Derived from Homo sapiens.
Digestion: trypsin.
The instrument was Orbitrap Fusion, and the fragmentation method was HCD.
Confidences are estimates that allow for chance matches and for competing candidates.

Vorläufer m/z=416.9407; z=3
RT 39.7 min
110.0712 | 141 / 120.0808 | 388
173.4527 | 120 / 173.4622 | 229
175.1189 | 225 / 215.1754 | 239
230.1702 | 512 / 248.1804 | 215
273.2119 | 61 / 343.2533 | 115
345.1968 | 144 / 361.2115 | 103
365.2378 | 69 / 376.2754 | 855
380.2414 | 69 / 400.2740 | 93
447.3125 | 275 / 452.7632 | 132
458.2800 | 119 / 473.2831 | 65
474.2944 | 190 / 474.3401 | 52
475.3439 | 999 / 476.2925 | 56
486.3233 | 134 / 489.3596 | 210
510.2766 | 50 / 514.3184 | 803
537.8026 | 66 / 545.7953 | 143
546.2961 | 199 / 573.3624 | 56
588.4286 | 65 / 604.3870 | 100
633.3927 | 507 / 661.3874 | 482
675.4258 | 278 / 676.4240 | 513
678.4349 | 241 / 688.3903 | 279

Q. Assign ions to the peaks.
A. y1 +K[TMT6plex] = 376.2754 | y2 +V = 475.3439 | y3 +I = 588.4286 | b1 +[TMT6plex]-I = 343.2533 | b2 +G = 400.2740 | b3 +N = 514.3184 | b4 +F = 661.3874 | a3 = 486.3233 | a4 = 633.3927 | imm. F = 120.0808 | tag ion = 230.1702

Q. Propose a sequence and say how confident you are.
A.
  [TMT6plex]-IGNFIVK[TMT6plex]: 99%

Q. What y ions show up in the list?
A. y1, y2 and y3.

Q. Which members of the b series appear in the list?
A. b1, b2, b3 and b4.

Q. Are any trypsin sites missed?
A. Zero missed sites.

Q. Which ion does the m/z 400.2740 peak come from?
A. The peak at m/z 400.2740 belongs to b2, i.e. the first 2 residues (IG), charge 1+.